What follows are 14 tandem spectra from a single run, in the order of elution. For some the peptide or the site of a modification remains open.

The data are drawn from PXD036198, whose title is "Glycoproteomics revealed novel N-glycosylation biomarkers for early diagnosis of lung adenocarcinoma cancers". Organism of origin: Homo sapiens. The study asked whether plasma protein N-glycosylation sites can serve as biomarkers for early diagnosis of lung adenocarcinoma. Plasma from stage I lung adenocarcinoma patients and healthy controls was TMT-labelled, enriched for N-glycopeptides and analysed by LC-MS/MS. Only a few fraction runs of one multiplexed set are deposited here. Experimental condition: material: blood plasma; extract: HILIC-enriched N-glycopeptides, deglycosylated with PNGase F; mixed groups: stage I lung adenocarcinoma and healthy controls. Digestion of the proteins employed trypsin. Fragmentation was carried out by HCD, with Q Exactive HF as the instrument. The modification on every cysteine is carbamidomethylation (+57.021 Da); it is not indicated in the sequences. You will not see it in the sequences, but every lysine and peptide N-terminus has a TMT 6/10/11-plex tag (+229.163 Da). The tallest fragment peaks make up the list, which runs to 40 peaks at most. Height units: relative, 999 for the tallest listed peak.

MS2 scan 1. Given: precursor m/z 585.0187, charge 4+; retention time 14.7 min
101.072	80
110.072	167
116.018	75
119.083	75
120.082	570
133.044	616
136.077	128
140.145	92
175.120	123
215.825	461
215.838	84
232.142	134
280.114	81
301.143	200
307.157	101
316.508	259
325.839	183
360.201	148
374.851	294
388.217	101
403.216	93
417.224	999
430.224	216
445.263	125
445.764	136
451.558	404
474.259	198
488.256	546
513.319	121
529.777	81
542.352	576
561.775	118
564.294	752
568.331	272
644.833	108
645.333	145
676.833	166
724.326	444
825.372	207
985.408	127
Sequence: RHEEGHM[Oxidation]LNCTCFGQGR at M+3
Reliability: 90%
Also possible: RHEEGHM[Oxidation]LN[Deamidated]CTCFGQGR at M+2 (10%)
The 1 Da shift has two readings: isotope or deamidation.
Order not shown by the fragments: R1-H6, L8-N9
Fragment assignments, taking the likeliest candidate: 101.072 = immonium Q, 110.072 = immonium H, 120.082 = immonium F, 133.044 = immonium C(cam), 175.120 = y1, 232.142 = y2, 325.839 = b6+++, 360.201 = y3, 374.851 = b7+++, 417.224 = y4, 488.256 = b6++, 561.775 = b7++, 564.294 = y5, 724.326 = y6, 825.372 = y7, 985.408 = y8

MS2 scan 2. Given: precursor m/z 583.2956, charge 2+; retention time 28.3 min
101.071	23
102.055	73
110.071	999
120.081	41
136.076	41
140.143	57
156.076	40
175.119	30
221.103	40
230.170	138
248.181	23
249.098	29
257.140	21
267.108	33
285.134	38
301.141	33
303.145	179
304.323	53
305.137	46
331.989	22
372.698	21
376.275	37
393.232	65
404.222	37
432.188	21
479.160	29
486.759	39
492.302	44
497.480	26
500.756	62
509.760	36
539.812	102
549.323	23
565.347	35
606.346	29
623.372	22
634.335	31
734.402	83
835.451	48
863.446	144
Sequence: YVGGQEHF
Reliability: 99%
Also possible: nothing close
Order not shown by the fragments: none
Fragment assignments: 101.071 = immonium Q, 102.055 = immonium E, 110.071 = immonium H, 120.081 = immonium F, 136.076 = immonium Y, 230.170 = whole tag, 249.098 = int. EH-H2O, 267.108 = int. EH, 285.134 = y2-H2O, 303.145 = y2, 393.232 = b1, 432.188 = y3, 492.302 = b2, 500.756 = b7++, 549.323 = b3, 606.346 = b4, 734.402 = b5, 835.451 = a6, 863.446 = b6

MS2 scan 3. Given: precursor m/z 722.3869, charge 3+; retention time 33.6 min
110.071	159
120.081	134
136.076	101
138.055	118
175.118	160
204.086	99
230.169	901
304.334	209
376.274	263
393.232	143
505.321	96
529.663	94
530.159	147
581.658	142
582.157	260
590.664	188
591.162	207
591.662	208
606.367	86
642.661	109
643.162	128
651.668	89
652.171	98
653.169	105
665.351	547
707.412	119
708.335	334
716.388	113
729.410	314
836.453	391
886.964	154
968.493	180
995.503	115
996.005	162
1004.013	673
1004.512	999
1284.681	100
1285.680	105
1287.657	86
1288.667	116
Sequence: YAEDKFN[Deamidated]ETTEK at M+2
Reliability: 75%
Also possible: YAEDKFNETTEK at M+3 (15%)
The 1 Da shift has two readings: isotope or deamidation.
Fragment assignments, taking the likeliest candidate: 120.081 = immonium F, 136.076 = immonium Y, 230.169 = whole tag, 376.274 = y1, 393.232 = b1, 505.321 = y2, 606.367 = y3, 707.412 = y4, 708.335 = b4, 836.453 = y5

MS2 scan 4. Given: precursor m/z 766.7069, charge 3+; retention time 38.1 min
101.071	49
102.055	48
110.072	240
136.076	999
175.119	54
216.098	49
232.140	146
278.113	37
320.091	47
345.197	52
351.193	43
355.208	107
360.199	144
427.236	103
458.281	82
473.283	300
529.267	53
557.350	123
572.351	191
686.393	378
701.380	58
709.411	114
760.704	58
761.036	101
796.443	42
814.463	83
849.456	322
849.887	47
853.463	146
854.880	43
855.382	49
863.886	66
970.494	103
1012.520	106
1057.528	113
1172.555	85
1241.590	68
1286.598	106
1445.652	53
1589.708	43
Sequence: DIVEYYNDSN[Deamidated]GSHVLQGR at M+2
Reliability: 80%
Also possible: DIVEYYNDSNGSHVLQGR at M+3 (5%)
The 1 Da shift has two readings: isotope or deamidation.
Fragment assignments, taking the likeliest candidate: 101.071 = immonium Q, 102.055 = immonium E, 110.072 = immonium H, 136.076 = immonium Y, 175.119 = y1, 232.140 = y2, 278.113 = int. YN, 345.197 = b1, 355.208 = y6++, 360.199 = y3, 427.236 = y8++, 458.281 = b2, 473.283 = y4, 557.350 = b3, 572.351 = y5, 686.393 = b4, 709.411 = y6, 796.443 = y7, 849.456 = b5, 853.463 = y8, 1012.520 = b6, 1241.590 = b8

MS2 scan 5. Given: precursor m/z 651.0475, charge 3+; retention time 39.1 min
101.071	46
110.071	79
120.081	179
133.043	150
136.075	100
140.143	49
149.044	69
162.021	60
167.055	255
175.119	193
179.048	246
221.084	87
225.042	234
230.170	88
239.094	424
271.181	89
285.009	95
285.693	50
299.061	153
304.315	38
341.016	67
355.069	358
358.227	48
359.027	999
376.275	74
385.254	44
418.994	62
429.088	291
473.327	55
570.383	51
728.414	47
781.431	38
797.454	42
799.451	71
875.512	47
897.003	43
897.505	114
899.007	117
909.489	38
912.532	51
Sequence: QLQEALLQQERPIR
Reliability: 90%
Also possible: nothing close
Order not shown by the fragments: L2-E4, L7-E10, P12-I13
Fragment assignments: 101.071 = immonium Q, 175.119 = y1, 230.170 = whole tag, 271.181 = y4++, 358.227 = b1, 385.254 = y3, 728.414 = b4, 781.431 = b5-H2O, 797.454 = y13++, 799.451 = b5, 909.489 = y7-NH3, 912.532 = b6

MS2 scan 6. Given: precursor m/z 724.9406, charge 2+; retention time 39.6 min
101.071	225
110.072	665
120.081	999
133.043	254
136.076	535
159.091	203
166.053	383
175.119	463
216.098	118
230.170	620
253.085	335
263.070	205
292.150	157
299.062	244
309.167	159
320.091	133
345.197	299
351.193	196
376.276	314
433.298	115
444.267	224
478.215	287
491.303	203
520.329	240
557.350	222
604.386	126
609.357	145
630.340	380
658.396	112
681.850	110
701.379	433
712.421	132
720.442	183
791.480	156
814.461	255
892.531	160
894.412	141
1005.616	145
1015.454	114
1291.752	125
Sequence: DVLTATVSGK
Reliability: 99%
Also possible: nothing close
Order not shown by the fragments: T6-V7
Fragment assignments: 230.170 = whole tag, 345.197 = b1, 376.276 = y1, 433.298 = y2, 444.267 = b2, 520.329 = y3, 557.350 = b3, 658.396 = b4, 720.442 = y5, 791.480 = y6, 892.531 = y7, 1005.616 = y8

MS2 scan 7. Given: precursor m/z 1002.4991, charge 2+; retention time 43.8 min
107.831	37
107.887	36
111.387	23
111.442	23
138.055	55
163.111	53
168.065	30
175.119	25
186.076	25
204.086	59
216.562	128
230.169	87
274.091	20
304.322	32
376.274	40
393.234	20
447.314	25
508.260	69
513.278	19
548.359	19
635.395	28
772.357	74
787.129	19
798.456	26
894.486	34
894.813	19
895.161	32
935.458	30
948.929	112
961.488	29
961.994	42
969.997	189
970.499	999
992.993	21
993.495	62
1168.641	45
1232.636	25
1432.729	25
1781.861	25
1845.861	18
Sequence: YDFN[Deamidated]SSM[Oxidation]LYSTAK at M+2
Reliability: 50%
Also possible: YDFNSSM[Oxidation]LYSTAK at M+3 (40%)
The 1 Da shift has two readings: isotope or deamidation.
Fragment assignments, taking the likeliest candidate: 230.169 = whole tag, 376.274 = y1, 393.234 = b1, 447.314 = y2, 508.260 = b2, 548.359 = y3, 635.395 = y4, 798.456 = y5, 992.993 = prec-NH3++, 993.495 = prec-NH3++ 13C, 1168.641 = y9-CH4SO, 1232.636 = y9

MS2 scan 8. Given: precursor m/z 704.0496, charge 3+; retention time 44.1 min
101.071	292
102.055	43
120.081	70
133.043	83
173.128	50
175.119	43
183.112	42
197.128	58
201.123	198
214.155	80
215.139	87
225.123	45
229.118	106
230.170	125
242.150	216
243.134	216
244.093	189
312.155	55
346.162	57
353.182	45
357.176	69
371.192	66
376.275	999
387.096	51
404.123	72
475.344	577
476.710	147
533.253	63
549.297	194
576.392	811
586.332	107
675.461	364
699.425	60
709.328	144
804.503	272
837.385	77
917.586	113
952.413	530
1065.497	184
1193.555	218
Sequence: N[Deamidated]TTCQDLQIEVTVK at M+2
Reliability: 40%
Also possible: NTTCQDLQIEVTVK at M+3 (25%); NTTCQDLQ[Deamidated]IEVTVK at M+2 (10%); NTTCQ[Deamidated]DLQIEVTVK at M+2 (10%)
The 1 Da shift has two readings: isotope or deamidation.
Fragment assignments, taking the likeliest candidate: 101.071 = immonium Q, 102.055 = immonium E, 133.043 = immonium C(cam), 173.128 = int. VT-CO, 183.112 = int. VT-H2O, 201.123 = int. VT, 214.155 = int. LQ-CO, 215.139 = int. IE-CO, 225.123 = int. IE-H2O, 229.118 = int. DL, 230.170 = whole tag, 242.150 = int. LQ, 243.134 = int. IE, 244.093 = int. QD, 353.182 = int. QIE-H2O, 357.176 = int. QDL, 371.192 = int. QIE, 376.275 = y1, 404.123 = int. CQD, 475.344 = y2, 576.392 = y3, 675.461 = y4, 804.503 = y5, 917.586 = y6

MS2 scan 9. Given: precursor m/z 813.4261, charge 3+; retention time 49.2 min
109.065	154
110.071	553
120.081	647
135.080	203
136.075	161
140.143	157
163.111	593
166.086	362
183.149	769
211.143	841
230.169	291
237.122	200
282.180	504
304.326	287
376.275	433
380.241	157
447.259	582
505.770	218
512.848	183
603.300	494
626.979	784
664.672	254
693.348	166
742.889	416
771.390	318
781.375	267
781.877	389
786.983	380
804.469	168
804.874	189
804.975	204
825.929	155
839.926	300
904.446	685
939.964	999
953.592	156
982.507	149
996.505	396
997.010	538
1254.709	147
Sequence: KGDTFSCMVGHEALPLAF
Reliability: 99%
Also possible: nothing close
Order not shown by the fragments: K1-D3, T4-M8, P15-L16
Fragment assignments: 110.071 = immonium H, 120.081 = immonium F, 166.086 = y1, 230.169 = whole tag, 237.122 = y2, 282.180 = int. ALP, 380.241 = b3++, 447.259 = y4, 693.348 = b8++, 742.889 = b9++, 771.390 = b10++, 839.926 = b11++, 904.446 = b12++, 939.964 = b13++, 996.505 = b14++, 997.010 = b14++ 13C

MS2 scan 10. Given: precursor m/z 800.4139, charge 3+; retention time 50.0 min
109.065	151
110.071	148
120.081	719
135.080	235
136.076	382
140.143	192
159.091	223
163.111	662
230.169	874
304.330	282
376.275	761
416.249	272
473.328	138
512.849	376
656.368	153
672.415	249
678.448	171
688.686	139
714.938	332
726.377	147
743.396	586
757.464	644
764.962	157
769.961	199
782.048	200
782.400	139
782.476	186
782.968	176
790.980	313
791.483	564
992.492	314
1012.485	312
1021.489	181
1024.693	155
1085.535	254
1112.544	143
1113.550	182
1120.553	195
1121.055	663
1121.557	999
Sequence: WFYIASAFRNEEYN[Deamidated]K at M+2
Reliability: 20%
Also possible: WFYIASAFRNEEYNK at M+3 (5%)
The 1 Da shift has two readings: isotope or deamidation.
Fragment assignments, taking the likeliest candidate: 120.081 = immonium F, 136.076 = immonium Y, 159.091 = immonium W, 230.169 = whole tag, 376.275 = y1, 416.249 = b1, 726.377 = b3, 743.396 = b10++

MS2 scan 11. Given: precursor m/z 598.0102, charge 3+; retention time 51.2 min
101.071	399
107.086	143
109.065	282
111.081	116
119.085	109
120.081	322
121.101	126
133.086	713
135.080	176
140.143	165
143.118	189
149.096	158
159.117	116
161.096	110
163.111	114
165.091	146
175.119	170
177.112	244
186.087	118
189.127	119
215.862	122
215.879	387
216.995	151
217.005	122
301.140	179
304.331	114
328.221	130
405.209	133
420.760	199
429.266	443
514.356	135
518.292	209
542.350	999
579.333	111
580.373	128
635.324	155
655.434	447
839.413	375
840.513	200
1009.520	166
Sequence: AQLLQGLGFNLTER at M+3
Reliability: 75%
Also possible: AQLLQGLGFN[Deamidated]LTER at M+2 (25%)
The 1 Da shift has two readings: isotope or deamidation.
Fragment assignments, taking the likeliest candidate: 101.071 = immonium Q, 120.081 = immonium F, 175.119 = y1, 405.209 = y3, 429.266 = b2, 514.356 = a3, 518.292 = y4, 542.350 = b3, 655.434 = b4, 840.513 = b6

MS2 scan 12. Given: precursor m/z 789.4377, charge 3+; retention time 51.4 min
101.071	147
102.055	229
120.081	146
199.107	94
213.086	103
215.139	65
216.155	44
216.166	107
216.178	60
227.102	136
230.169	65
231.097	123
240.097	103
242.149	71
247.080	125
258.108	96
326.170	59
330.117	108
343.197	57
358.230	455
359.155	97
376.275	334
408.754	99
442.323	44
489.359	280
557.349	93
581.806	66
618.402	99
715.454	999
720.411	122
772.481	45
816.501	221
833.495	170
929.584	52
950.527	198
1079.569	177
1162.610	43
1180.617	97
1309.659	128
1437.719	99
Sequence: VIGNM[Oxidation]GQTMEQLTPELK at M+3
Reliability: 55%
Also possible: VIGNMGQTM[Oxidation]EQLTPELK at M+3 (25%)
Positional isomers that this scan does not fully resolve.
Fragment assignments, taking the likeliest candidate: 101.071 = immonium Q, 102.055 = immonium E, 199.107 = int. TP, 215.139 = int. LT, 227.102 = int. PE, 230.169 = whole tag, 240.097 = int. EQ-H2O, 242.149 = int. QL, 258.108 = int. EQ, 343.197 = int. QLT, 358.230 = y4++, 376.275 = y1, 408.754 = y5++, 442.323 = b2, 489.359 = y2, 618.402 = y3, 715.454 = y4, 816.501 = y5, 929.584 = y6

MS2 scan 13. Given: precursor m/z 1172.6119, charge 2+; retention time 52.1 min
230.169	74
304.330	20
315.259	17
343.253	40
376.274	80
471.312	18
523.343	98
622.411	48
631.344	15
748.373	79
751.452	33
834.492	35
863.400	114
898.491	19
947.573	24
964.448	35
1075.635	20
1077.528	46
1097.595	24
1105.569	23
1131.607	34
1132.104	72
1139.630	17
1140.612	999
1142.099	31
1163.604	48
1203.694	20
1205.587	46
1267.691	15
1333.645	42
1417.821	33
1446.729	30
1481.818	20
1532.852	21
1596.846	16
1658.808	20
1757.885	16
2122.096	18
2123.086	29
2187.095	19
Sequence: LGACNDTLQQLM[Oxidation]EVFK at M+3
Reliability: 55%
Also possible: LGACN[Deamidated]DTLQQLM[Oxidation]EVFK at M+2 (45%)
The 1 Da shift has two readings: isotope or deamidation.
Fragment assignments, taking the likeliest candidate: 230.169 = whole tag, 315.259 = a1, 343.253 = b1, 376.274 = y1, 471.312 = b3, 523.343 = y2, 622.411 = y3, 631.344 = b4, 751.452 = y4, 834.492 = y5-CH4SO, 898.491 = y5, 947.573 = y6-CH4SO, 1075.635 = y7-CH4SO, 1139.630 = y7, 1203.694 = y8-CH4SO, 1267.691 = y8, 1417.821 = y10-CH4SO, 1481.818 = y10, 1532.852 = y11-CH4SO, 1596.846 = y11

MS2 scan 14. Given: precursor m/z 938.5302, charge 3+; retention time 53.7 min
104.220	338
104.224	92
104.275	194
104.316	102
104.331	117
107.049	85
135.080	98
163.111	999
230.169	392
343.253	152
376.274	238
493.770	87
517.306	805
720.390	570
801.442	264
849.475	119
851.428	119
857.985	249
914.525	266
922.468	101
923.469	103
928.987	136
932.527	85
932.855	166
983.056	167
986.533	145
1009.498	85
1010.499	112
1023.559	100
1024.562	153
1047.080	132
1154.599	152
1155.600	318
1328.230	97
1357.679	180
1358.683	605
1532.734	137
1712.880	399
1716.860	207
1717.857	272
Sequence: VDKDLQSLEDILHQVENK at M+3
Reliability: 55%
Also possible: VDKDLQSLEDILHQVEN[Deamidated]K at M+2 (15%)
The 1 Da shift has two readings: isotope or deamidation.
Fragment assignments, taking the likeliest candidate: 230.169 = whole tag, 376.274 = y1, 801.442 = b10++, 849.475 = b11-NH3++, 857.985 = b11++, 914.525 = b12++, 983.056 = b13++, 1047.080 = b14++